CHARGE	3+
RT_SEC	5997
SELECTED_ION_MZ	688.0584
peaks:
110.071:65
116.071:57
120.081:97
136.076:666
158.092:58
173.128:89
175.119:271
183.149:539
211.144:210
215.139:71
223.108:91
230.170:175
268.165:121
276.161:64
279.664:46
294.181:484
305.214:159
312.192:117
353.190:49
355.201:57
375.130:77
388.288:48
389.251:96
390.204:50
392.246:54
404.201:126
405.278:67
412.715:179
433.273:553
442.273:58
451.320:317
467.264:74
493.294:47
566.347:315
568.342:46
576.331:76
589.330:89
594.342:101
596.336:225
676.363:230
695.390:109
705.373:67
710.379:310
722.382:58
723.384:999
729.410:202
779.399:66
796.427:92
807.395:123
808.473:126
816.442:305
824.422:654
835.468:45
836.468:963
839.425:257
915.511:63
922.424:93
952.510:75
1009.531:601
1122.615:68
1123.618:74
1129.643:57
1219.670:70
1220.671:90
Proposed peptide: (+304.21)-STTELPLTVSYDK(+304.21)
Assignment confidence: 99%
PTMs: a TMTpro tag on the N-terminus and a TMTpro tag on K13 | Molecular formula: C80[13C]14H154N16[15N]4O30 | Precursor mass error: +2.1 ppm | Explained intensity: 44% | Protein's organism: Homo sapiens | Neutral mass: 2061.153 Da
Peak identities:
| m/z | ion |
|---|---|
| 451.320 | y1 |
| 566.347 | y2 |
| 729.410 | y3 |
| 816.442 | y4 |
| 915.511 | y5 |
| 1129.643 | y7 |
| 392.246 | b1 |
| 493.294 | b2 |
| 594.342 | b3 |
| 723.384 | b4 |
| 836.468 | b5 |
| 576.331 | b3-H2O |
| 705.373 | b4-H2O |
| 695.390 | a4 |
| 808.473 | a5 |
| 294.181 | internal PLT-H2O |
| 312.192 | internal PLT |
| 136.076 | imm(Y) |
| 305.214 | tag ion |

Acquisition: This sample is of Homo sapiens origin. Digestion protease: trypsin. Spectra were acquired by HCD fragmentation; the instrument was Orbitrap Exploris 480.